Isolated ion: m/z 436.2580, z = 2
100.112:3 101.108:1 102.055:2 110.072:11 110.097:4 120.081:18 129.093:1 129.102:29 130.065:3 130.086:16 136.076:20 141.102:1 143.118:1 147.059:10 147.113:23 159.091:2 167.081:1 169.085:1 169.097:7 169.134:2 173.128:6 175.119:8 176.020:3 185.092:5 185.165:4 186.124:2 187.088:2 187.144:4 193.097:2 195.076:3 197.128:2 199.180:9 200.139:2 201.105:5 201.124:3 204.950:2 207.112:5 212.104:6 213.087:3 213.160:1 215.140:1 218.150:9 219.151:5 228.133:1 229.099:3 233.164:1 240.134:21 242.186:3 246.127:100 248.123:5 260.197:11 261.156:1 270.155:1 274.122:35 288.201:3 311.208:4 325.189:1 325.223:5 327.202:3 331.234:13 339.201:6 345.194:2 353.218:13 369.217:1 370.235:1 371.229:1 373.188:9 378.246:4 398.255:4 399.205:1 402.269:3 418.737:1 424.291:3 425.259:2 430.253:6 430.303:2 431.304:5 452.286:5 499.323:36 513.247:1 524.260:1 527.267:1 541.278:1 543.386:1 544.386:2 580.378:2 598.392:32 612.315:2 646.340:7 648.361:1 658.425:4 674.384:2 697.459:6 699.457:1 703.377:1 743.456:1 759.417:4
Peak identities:
m/z 101.108: imm(K)
m/z 129.102: y1-H2O
m/z 130.086: y1-NH3
m/z 141.102: int. PA-CO
m/z 147.059: a1
m/z 147.113: y1
m/z 169.097: int. PA
m/z 169.134: int. VP-CO
m/z 197.128: int. VP
m/z 240.134: int. PAA
m/z 242.186: y2-H2O
m/z 246.127: a2
m/z 260.197: y2
m/z 274.122: b2
m/z 331.234: y3
m/z 339.201: int. VPAA
m/z 345.194: a3
m/z 353.218: int. PAAL
m/z 373.188: b3
m/z 402.269: y4
m/z 499.323: y5
m/z 541.278: b5
m/z 598.392: y6
m/z 612.315: b6
m/z 697.459: y7
Candidate sequences:
  [Carbamyl]-MVVPAALK: confident
PTMs: carbamylation on the N-terminus
Formula: C39H70N10O10S
Precursor mass error: +2.0 ppm
Matched intensity: 60%
Neutral mass: 870.501 Da
Residues whose order the peaks leave open: none

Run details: The material is from Homo sapiens. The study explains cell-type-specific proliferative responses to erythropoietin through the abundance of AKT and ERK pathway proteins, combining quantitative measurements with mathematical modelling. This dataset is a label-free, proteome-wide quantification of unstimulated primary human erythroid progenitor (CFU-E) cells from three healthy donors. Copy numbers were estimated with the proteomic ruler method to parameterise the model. Conditions of this sample: strain: primary erythroid progenitor (CFU-E) cells; material: whole cell lysate; clinical group: healthy donor; treatment: unstimulated, growth factor deprived; method: label-free LC-MS/MS, Q Exactive. Enzymatic digestion was performed using trypsin. Ion dissociation was performed by HCD.